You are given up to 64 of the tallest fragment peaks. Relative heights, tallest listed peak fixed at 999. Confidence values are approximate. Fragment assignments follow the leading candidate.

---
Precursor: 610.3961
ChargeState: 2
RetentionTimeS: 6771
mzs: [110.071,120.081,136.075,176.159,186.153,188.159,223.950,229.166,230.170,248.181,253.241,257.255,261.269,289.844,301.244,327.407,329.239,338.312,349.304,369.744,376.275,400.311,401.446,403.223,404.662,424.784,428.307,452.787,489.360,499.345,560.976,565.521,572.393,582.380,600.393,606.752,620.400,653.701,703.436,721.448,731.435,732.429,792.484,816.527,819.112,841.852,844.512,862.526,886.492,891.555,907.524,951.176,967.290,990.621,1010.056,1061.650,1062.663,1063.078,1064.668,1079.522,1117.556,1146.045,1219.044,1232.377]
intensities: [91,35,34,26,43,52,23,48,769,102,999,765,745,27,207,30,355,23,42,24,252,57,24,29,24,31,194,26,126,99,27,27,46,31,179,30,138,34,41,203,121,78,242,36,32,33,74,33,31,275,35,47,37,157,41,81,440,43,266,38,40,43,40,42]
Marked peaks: 376.275: y1, 489.360: y2, 620.400: y3, 721.448: y4, 792.484: y5, 891.555: y6, 329.239: b1, 428.307: b2, 499.345: b3, 600.393: b4, 731.435: b5, 844.512: b6, 703.436: y4-H2O, 582.380: b4-H2O, 301.244: a1, 400.311: a2, 572.393: a4, 816.527: a6, 230.170: intact tag
Best hit: (+229.16)-VVATMIK(+229.16) (0.99)
PTMs: a TMT 6/10/11-plex tag on the N-terminus and a TMT 6/10/11-plex tag on K7
Molecular formula: C50[13C]8H104N10[15N]2O13S
Monoisotopic mass: 1218.7776 Da
Precursor mass error: +0.1 ppm
Bonds covered: 6 of 6
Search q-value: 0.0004
Neutral mass: 1218.778 Da
Stretches of unproven order: none

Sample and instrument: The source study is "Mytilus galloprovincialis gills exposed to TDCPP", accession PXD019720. Derived from Mytilus galloprovincialis. Sample conditions: run type: fraction series; material: gills; mixed conditions: control, solvent control (acetone) and TDCPP 10 µg/L at 7 and 28 days; extract: high pH reversed-phase peptide fraction; fraction: fraction 8. The protease used was trypsin. Source instrument: LTQ Orbitrap Elite.